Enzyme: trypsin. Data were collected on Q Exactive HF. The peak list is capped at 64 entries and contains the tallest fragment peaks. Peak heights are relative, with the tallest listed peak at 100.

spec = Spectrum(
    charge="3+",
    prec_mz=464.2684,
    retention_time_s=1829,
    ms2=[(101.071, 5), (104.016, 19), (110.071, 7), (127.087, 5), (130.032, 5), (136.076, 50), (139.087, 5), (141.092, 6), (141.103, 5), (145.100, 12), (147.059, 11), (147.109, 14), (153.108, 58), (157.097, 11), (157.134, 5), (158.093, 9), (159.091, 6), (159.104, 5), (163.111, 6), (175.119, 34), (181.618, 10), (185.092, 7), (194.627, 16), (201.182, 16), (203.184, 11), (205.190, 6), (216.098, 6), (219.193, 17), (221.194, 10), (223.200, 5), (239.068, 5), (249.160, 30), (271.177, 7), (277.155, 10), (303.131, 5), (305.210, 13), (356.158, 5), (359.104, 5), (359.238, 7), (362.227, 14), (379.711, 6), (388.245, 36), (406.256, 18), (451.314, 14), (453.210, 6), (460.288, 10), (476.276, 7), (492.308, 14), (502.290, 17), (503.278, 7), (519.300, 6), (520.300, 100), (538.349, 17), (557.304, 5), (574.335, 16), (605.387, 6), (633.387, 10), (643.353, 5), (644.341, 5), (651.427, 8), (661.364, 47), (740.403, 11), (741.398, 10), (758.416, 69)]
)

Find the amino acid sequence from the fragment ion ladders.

The precursor ion (m/z 464.2684, charge 3+) has a neutral mass of 1389.783 Da.

In the y series, reading runs from the C-terminus and begins at water plus a proton (19.018):
y1 175.119: +156.101 = R
y3 359.238: +184.119 = a mass that would fit A + L/I
y4 460.288: +101.050 = T
y5 574.335: +114.047 = N
y6 661.364: +87.029 = S
y7 758.416: +97.052 = P
Remainder from the last y ion to MH+: 632.37 = unidentified residues

b-ion series, N-terminus onward, starting at 1.007 (a proton):
b1 406.256: +405.249 = T with the terminal +304.21
b2 520.300: +114.044 = N
b3 633.387: +113.087 = L/I

Sequence with mass gaps: (itraq8)-TNLPSNT[184.119 Da]R. Read L as L or I.

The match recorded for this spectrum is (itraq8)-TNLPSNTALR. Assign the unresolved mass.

Gap 184.119 -> AL (184.121)
The peptide's calculated mass is 1389.788 Da.

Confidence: confident
Fragment ions: 157.097 internal PS-CO | 158.093 y1-NH3 | 175.119 y1 | 185.092 internal PS | 216.098 internal NT | 271.177 y2-NH3 | 303.131 internal SNT | 305.210 tag ion | 359.238 y3 | 379.711 y7++ | 406.256 b1 | 460.288 y4 | 492.308 a2 | 502.290 b2-H2O | 503.278 b2-NH3 | 520.300 b2 | 557.304 y5-NH3 | 574.335 y5 | 605.387 a3 | 633.387 b3 | 643.353 y6-H2O | 644.341 y6-NH3 | 661.364 y6 | 740.403 y7-H2O | 741.398 y7-NH3 | 758.416 y7